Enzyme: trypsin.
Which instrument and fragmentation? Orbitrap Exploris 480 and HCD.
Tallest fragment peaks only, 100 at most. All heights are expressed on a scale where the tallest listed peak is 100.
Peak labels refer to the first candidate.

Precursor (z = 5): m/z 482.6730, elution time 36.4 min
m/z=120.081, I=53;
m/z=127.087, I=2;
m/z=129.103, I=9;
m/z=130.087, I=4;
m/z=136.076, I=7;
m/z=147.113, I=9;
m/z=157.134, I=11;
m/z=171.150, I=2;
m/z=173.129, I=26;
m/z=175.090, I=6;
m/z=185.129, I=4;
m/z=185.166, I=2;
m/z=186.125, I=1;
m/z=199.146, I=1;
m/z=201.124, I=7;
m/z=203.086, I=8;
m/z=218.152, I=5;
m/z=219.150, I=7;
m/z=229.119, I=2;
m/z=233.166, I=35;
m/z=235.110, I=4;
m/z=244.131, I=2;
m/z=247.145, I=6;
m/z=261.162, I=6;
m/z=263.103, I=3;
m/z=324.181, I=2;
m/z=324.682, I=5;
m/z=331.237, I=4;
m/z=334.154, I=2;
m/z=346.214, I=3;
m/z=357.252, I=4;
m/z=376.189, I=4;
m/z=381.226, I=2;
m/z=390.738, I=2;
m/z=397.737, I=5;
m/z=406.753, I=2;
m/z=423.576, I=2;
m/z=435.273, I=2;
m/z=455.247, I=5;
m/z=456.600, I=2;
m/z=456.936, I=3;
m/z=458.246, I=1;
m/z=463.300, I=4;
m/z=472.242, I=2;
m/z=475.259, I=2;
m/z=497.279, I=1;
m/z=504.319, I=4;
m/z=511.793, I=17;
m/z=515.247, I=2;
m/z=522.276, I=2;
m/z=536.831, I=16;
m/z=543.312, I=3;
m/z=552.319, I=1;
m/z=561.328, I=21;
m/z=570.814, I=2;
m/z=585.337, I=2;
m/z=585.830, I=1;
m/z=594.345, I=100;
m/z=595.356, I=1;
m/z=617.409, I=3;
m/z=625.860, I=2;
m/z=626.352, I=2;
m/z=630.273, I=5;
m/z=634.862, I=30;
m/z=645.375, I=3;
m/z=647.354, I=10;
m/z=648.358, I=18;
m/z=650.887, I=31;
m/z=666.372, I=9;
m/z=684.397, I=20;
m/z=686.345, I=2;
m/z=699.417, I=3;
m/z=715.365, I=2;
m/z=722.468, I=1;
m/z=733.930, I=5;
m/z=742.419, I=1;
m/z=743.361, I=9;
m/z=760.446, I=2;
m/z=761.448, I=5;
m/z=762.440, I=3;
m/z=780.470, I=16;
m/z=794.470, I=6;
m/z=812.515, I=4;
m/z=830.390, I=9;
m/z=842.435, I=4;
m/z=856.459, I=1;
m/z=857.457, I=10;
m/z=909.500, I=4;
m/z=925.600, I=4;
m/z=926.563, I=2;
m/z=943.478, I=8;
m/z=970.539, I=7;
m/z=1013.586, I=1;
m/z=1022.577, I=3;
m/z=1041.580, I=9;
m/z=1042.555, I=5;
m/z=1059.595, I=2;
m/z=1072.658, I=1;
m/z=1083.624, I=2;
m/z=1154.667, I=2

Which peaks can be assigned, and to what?
y1 147.113, y5 666.372, y6 794.470, y6^2+ 397.737, y7 909.500, y7^2+ 455.247, y8 1022.577, y8^2+ 511.793, y9^2+ 561.328, y10^2+ 634.862, y10^3+ 423.576, y11^2+ 684.397, y11^3+ 456.600, y12^2+ 733.930, b2 201.124, b7 715.365, b8 830.390, b9 943.478, b9^2+ 472.242, b10 1042.555, y1-H2O 129.103, y1-NH3 130.087, y5-H2O 648.358, y5-H2O^2+ 324.682, y9-H2O^2+ 552.319, y10-H2O^2+ 625.860, y10-NH3^2+ 626.352, a2 173.129, int(VVF) 346.214, int(FVLD) 475.259, F immonium 120.081, y11^3+ isotope 456.936

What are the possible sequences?
1) SLGKDVDDLVVFVLDKPRHEK: 0.99
Looks chimeric with: FIDFLLRPDIAK/3 at m/z 483.29, with y2 218.152, b2 261.162, y3 331.237, b3 376.189, y5 543.312, y6 699.417, y9 1072.658